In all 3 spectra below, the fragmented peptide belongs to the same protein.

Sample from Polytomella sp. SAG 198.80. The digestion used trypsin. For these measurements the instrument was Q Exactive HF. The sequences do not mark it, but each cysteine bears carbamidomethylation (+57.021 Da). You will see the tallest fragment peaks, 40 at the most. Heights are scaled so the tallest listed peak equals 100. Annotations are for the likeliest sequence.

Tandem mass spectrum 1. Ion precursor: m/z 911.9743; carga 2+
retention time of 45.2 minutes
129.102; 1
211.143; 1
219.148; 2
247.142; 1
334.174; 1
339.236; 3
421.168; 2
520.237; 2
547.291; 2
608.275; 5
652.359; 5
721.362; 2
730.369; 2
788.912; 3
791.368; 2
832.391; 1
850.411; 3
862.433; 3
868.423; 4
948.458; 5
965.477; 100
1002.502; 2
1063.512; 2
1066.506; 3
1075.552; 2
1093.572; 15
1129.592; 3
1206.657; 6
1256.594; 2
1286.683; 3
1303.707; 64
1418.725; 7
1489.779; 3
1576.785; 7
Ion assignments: 965.48 [y9], 1303.71 [y12], 1093.57 [y10], 1576.79 [y15], 1418.73 [y13], 1206.66 [y11], 948.46 [y9-NH3], 652.36 [y12^2], 608.28 [y6], 868.42 [y8], 1489.78 [y14], 862.43 [y16^2], 788.91 [y15^2], 1286.68 [y12-NH3], 850.41 [y8-H2O], 339.24 [internal PLK], 721.36 [y7], 547.29 [y10^2], 219.15 [a2], 1075.55 [y10-H2O], 730.37 [b7], 520.24 [b5], 421.17 [internal FSAD], 247.14 [b2], 211.14 [internal PL], 334.17 [b3]
Putative IDs:
  VFSADPLKPFIGGGFDR, probability 99%

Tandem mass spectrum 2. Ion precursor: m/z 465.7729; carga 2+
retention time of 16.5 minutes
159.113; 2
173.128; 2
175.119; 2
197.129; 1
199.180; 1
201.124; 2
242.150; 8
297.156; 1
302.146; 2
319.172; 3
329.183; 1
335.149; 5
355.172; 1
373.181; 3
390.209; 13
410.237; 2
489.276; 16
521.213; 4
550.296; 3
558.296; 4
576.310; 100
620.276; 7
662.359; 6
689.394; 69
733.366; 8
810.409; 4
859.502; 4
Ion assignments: 576.31 [y6], 689.39 [y7], 489.28 [y5], 390.21 [y4], 242.15 [b3], 558.30 [y6-H2O], 859.50 [y9], 319.17 [y3], 373.18 [y4-NH3], 173.13 [internal IS-CO], 175.12 [y1], 201.12 [internal IS], 302.15 [y3-NH3]
Putative IDs:
  AGIISVAGSR, probability 99%

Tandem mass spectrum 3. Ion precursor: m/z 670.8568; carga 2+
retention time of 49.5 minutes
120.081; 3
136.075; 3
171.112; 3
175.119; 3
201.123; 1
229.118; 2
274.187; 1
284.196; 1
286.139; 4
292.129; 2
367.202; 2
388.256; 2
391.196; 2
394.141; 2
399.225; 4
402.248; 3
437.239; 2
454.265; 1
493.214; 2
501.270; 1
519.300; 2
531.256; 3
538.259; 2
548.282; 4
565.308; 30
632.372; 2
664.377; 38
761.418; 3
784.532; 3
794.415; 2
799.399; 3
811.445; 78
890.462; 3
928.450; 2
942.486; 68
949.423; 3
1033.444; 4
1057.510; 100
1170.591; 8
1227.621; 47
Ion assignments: 1057.51 [y8], 811.45 [y6], 942.49 [y7], 1227.62 [y10], 664.38 [y5], 565.31 [y4], 1170.59 [y9], 548.28 [y4-NH3], 286.14 [internal GLD], 399.23 [b4], 175.12 [y1], 402.25 [y3], 120.08 [immonium F], 171.11 [b2], 136.08 [immonium Y], 394.14 [internal DMF], 493.21 [internal DMFV], 391.20 [internal VYQ], 292.13 [internal YQ], 229.12 [internal LD], 794.42 [y6-NH3], 201.12 [internal LD-CO], 284.20 [b3], 274.19 [y2]
Putative IDs:
  LGLDMFVYQVR, probability 99%

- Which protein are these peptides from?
  Probable acetate kinase (PPAR00522_LOCUS19293, A0A7S0VF08, Polytomella parva).

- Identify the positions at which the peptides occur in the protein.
  VFSADPLKPFIGGGFDR (26-42), LGLDMFVYQVR (309-319), AGIISVAGSR (378-387).

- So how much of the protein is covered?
  38 of the 412 residues, or 9%.